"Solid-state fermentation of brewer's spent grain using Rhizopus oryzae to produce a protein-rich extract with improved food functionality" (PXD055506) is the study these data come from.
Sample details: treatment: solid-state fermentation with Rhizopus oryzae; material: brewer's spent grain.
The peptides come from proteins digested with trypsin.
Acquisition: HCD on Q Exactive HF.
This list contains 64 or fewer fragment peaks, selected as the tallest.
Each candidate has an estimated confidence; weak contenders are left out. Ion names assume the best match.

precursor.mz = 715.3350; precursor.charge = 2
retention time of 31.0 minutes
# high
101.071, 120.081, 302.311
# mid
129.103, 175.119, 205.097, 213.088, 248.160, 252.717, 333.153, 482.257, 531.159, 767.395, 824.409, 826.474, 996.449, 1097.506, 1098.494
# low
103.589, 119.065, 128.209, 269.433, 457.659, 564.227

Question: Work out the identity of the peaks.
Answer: 248.160 -> y2; 482.257 -> y4; 767.395 -> y7; 824.409 -> y8; 996.449 -> y10; 1097.506 -> y11; 205.097 -> b2; 333.153 -> b3; 129.103 -> y1-H2O; 101.071 -> immonium Q; 120.081 -> immonium F

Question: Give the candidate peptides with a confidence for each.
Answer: FGQTGDGGLDFSTK 99%

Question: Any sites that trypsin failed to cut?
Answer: No site was missed.

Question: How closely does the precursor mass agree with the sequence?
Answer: With a calculated m/z of 715.3333, the error comes to +2.3 ppm.

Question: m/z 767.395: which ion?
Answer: The identity of the m/z 767.395 peak is y7: the last 7 residues (GLDFSTK), charge 1+.